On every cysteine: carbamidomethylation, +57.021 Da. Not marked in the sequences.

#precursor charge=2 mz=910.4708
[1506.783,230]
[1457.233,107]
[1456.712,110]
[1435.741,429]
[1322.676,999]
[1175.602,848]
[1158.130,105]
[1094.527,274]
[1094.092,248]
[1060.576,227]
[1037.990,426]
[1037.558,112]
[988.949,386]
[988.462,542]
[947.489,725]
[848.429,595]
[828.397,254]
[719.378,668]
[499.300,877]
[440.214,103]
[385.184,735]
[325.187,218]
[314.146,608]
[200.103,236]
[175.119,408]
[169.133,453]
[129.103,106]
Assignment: NAQALFDIVEGYPQVR [99%]
Formula: C82H126N22O25
Monoisotopic mass: 1818.9264 Da
Precursor error: +0.3 ppm
Intensity explained: 71%
Species: Pseudomonas putida
Observed mass: 1818.927 Da
Stretches of unproven order: N1-Q3, G11-Y12, P13-V15
Peak annotations: 175.119 y1; 200.103 internal AQ; 314.146 b3; 325.187 internal PQV; 385.184 b4; 499.300 y4; 719.378 y6; 848.429 y7; 947.489 y8; 1060.576 y9; 1175.602 y10; 1322.676 y11; 1435.741 y12; 1506.783 y13

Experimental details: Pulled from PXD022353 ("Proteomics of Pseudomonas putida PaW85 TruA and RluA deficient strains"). The sample originates from Pseudomonas putida KT2440. Sample details: strain: PaW85 (KT2440 isogenic); material: whole cells; genotype: rluA deletion; medium: M9 glucose + casamino acids; time: mid-log phase. Cleaved with trypsin. Analysis was carried out on LTQ Orbitrap XL.